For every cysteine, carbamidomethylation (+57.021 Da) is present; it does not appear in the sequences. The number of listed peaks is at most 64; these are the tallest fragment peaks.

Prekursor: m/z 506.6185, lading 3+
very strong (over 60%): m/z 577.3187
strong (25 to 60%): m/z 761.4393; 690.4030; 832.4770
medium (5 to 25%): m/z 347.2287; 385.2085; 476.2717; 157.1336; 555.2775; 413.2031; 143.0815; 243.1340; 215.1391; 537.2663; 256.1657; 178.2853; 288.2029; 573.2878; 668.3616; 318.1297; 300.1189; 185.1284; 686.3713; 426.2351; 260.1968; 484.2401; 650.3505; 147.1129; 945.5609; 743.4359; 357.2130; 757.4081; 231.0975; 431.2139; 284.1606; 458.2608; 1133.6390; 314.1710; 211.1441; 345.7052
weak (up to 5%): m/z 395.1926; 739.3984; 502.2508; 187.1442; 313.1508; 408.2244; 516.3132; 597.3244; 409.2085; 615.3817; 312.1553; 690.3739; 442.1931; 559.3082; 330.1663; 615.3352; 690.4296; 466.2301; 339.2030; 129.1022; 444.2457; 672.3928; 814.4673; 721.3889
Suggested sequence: AALESTLAAITESLK 99%
PTMs: none
Explained intensity: 80%
Cleavages seen: 12 of 14
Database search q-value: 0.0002
Taxon: Escherichia coli
Peak identities: 577.3187 = y5 | 761.4393 = y7 | 690.4030 = y6 | 832.4770 = y8 | 347.2287 = y3 | 385.2085 = b4 | 476.2717 = y4 | 157.1336 = internal-AL-CO | 555.2775 = b6-H2O | 143.0815 = b2 | 243.1340 = internal-LE | 215.1391 = internal-TL | 256.1657 = b3 | 573.2878 = b6 | 668.3616 = b7-H2O | 318.1297 = internal-EST | 300.1189 = internal-EST-H2O | 185.1284 = internal-AL | 686.3713 = b7 | 260.1968 = y2 | 147.1129 = y1 | 945.5609 = y9 | 743.4359 = y7-H2O | 357.2130 = a4 | 757.4081 = b8 | 231.0975 = internal-TE | 431.2139 = internal-LEST | 458.2608 = y4-H2O | 1133.6390 = y11 | 314.1710 = internal-ALE | 345.7052 = y6++ | 739.3984 = b8-H2O | 187.1442 = internal-TL-CO | 408.2244 = y8-NH3++ | 312.1553 = internal-LES-H2O | 559.3082 = y5-H2O | 330.1663 = internal-LES | 129.1022 = y1-H2O | 672.3928 = y6-H2O | 814.4673 = y8-H2O

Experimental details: The origin of the sample is Escherichia coli. The sample: run type: fraction series; strain: K12; material: affinity pull-down eluate from cell lysate; genotype: SPA-tagged nusG; treatment: anti-FLAG pull-down, bait NusG; extract: sulfo-SDA crosslinked tryptic peptides, peptide size exclusion fraction; fraction: SEC fraction 08. Enzyme used for proteolysis: trypsin. The experiment used Orbitrap Fusion Lumos as its mass spectrometer.